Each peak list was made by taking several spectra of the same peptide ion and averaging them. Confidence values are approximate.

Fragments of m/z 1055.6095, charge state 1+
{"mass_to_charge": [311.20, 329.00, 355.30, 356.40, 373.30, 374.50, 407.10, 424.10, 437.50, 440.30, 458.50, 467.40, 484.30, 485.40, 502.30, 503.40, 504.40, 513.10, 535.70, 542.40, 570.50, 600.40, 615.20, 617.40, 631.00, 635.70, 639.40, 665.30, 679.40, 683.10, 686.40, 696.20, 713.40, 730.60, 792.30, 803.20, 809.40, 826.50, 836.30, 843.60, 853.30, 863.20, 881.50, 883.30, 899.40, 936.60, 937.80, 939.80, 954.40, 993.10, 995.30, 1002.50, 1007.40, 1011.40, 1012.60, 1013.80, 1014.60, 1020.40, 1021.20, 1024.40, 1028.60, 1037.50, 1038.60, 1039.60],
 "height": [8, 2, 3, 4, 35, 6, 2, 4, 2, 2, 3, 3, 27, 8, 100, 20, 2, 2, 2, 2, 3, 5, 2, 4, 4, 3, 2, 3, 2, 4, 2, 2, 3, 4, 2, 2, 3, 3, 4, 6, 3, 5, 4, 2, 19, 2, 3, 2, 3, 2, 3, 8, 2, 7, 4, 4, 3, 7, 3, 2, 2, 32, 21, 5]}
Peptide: VLILDEPTR [70%]; or VILLDEPTR [25%]
Leucine and isoleucine cannot be told apart here.
Fragment matches, assuming the first: 373.30 = y3; 484.30 = y4-H2O; 485.40 = y4-H2O iso1; 502.30 = y4; 503.40 = y4 iso1; 1037.50 = p-H2O

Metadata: In terms of species, the sample is from Escherichia coli. Dissociation method: CID. Low-resolution MS/MS; allow 0.5 m/z on fragment masses.